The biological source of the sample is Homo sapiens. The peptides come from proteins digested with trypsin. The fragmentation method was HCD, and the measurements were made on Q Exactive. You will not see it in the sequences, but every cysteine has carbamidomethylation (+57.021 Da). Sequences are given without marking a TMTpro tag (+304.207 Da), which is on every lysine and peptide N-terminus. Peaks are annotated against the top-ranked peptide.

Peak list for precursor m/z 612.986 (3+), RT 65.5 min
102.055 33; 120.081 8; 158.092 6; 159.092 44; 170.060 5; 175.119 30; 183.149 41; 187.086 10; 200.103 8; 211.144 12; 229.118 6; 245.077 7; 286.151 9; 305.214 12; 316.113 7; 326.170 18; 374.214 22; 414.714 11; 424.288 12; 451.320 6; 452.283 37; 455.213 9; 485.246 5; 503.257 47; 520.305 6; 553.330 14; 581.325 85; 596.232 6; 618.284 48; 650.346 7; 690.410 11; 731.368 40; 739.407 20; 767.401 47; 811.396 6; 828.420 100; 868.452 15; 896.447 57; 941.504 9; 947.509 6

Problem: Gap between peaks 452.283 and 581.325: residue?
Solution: The residue mass of glutamate (E) is 129.043, which matches the gap of 129.042.

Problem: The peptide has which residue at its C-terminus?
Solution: It is arginine (R).

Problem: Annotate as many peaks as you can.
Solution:
y7: 828.420
b2: 581.325
b4: 896.447
y5: 618.284
b3: 767.401
y4: 503.257
immonium W: 159.092
LP-CO internal: 183.149
y6: 731.368
b1: 452.283
immonium E: 102.055
y1: 175.119
y3: 374.214
a3: 739.407
PLD internal: 326.170
a4: 868.452
a2: 553.330
tag ion: 305.214
LP internal: 211.144
a1: 424.288
y7++: 414.714
PLDE internal: 455.213
y8: 941.504
y2-NH3: 286.151
AQ internal: 200.103
immonium F: 120.081
DE internal: 245.077
DEA internal: 316.113
y7-NH3: 811.396
LD internal: 229.118
y1-NH3: 158.092
y4-H2O: 485.246

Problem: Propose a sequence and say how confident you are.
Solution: FEWELPLDEAQR - confident

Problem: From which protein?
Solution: Extended synaptotagmin-1 (ESYT1, Q9BSJ8), residues 1041 to 1052.

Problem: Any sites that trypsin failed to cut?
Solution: None present.

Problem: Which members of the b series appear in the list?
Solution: b1, b2, b3 and b4.